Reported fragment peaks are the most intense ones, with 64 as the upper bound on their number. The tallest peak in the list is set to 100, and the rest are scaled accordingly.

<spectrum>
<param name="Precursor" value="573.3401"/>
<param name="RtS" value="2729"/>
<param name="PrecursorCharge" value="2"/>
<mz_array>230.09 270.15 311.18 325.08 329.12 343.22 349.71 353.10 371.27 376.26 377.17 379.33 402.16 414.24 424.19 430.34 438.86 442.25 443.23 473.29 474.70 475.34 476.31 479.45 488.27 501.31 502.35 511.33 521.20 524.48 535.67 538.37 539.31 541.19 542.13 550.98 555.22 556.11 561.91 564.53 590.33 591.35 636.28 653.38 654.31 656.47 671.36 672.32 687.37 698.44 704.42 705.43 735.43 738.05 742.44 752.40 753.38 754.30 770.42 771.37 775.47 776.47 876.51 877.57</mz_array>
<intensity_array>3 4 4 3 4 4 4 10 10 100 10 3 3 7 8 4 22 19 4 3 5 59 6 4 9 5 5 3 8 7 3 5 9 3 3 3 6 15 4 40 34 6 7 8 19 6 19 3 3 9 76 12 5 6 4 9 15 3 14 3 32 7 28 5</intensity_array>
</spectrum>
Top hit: LGVTANDVK[TMT6plex] [0.99]
PTMs: a TMT 6/10/11-plex tag on K9 | Elemental formula: C47[13C]4H89N12[15N]O16 | Monoisotopic mass: 1144.6655 Da | Mass error: +0.1 ppm | Bonds covered: 7 of 8 | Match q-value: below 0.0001 | Protein: Malate dehydrogenase, cytoplasmic (MDH1, P40925) | Observed mass: 1144.666 Da | Order taken from the database: L1-G2
Marked peaks:
376.26 y_1
475.34 y_2
590.33 y_3
704.42 y_4
775.47 y_5
876.51 y_6
438.86 y_6 2+
488.27 y_7 2+
270.15 b_3
371.27 b_4
442.25 b_5
671.36 b_7
770.42 b_8
687.37 y_4-NH3
424.19 b_5-H2O
538.37 b_6-H2O
539.31 b_6-NH3
653.38 b_7-H2O
654.31 b_7-NH3
752.40 b_8-H2O
753.38 b_8-NH3
343.22 a_4
414.24 a_5
742.44 a_8
353.10 y_4 2+ or b_4-H2O
564.53 precursor-H2O 2+
377.17 y_1 isotope
443.23 b_5 isotope
476.31 y_2 isotope
591.35 y_3 isotope
672.32 b_7 isotope
705.43 y_4 isotope
754.30 b_8-NH3 isotope
771.37 b_8 isotope
776.47 y_5 isotope
877.57 y_6 isotope

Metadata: Origin (species): Homo sapiens. Sample details: strain: SH-SY5Y; material: cell lysate; extract: streptavidin enrichment of probe-labelled proteins. Proteins were digested with trypsin. Instrument: Orbitrap Fusion Lumos, CID. Fragments were measured at unit resolution, so match them within 0.5 m/z.